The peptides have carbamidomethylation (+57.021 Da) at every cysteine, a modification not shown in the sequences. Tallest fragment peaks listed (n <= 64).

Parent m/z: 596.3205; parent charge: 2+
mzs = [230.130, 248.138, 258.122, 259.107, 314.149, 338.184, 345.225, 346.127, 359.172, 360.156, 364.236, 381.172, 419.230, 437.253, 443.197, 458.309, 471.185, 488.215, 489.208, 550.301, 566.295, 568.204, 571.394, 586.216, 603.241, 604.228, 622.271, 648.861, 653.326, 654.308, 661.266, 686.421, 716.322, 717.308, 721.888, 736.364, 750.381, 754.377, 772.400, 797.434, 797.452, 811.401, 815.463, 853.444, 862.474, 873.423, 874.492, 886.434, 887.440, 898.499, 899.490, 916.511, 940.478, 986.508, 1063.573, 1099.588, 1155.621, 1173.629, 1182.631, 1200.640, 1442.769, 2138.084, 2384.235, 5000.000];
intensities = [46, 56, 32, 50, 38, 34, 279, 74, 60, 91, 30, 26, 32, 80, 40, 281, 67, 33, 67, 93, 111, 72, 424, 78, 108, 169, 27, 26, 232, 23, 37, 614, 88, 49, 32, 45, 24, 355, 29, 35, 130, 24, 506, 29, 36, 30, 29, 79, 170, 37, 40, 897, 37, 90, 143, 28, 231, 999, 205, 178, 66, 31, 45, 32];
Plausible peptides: {"QFTEDLIGLR": "99%"}
PTMs: none | Molecular formula: C53H86N14O17 | Intensity explained: 52% | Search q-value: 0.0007 | Observed mass: 1190.626 Da
Matched peaks: 248.14 = a(2)+; 258.12 = b(2)-H2O+; 259.11 = b(2)-NH3+; 345.23 = y(3)+; 346.13 = int TED; 359.17 = b(3)-H2O+; 360.16 = b(3)-NH3+; 458.31 = y(4)+; 488.22 = b(4)-H2O+; 571.39 = y(5)+; 603.24 = b(5)-H2O+; 604.23 = b(5)-NH3+; 686.42 = y(6)+; 716.32 = b(6)-H2O+; 717.31 = b(6)-NH3+; 797.45 = y(7)-H2O+; 815.46 = y(7)+; 886.43 = b(8)-H2O+; 898.50 = y(8)-H2O+; 899.49 = y(8)-NH3+; 916.51 = y(8)+; 1063.57 = y(9)+

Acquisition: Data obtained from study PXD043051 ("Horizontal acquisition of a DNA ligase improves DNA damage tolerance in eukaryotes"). Species sampled: Adineta vaga. Cleaved with trypsin. Acquired on timsTOF Pro.